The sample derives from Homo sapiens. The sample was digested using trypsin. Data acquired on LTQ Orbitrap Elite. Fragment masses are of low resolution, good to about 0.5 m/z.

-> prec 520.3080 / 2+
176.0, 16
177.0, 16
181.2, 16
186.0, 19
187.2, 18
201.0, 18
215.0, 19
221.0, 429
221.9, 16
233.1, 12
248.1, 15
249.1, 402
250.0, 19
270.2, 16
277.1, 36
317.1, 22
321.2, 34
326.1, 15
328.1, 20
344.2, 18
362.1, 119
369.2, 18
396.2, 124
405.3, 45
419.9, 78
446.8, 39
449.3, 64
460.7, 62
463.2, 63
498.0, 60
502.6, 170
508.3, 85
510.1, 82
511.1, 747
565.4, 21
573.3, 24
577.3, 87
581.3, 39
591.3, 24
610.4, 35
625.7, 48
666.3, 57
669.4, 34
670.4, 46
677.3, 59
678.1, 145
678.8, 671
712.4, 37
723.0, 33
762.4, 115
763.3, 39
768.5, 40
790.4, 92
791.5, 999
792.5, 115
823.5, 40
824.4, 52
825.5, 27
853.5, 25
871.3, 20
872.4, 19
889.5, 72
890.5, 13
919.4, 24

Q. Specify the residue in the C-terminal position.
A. K = lysine.

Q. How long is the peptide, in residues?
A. 9 residues in total.

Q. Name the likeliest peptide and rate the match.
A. {"TFITQQGIK(+4)": "very high"}

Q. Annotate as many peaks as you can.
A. 221.0 a2; 249.1 b2; 321.2 y3; 362.1 b3; 396.2 y7++; 449.3 y4; 463.2 b4; 511.1 precursor-H2O++; 573.3 b5-H2O; 577.3 y5; 591.3 b5; 791.5 y7; 792.5 y7 iso1; 871.3 b8-H2O; 889.5 b8; 890.5 b8 iso1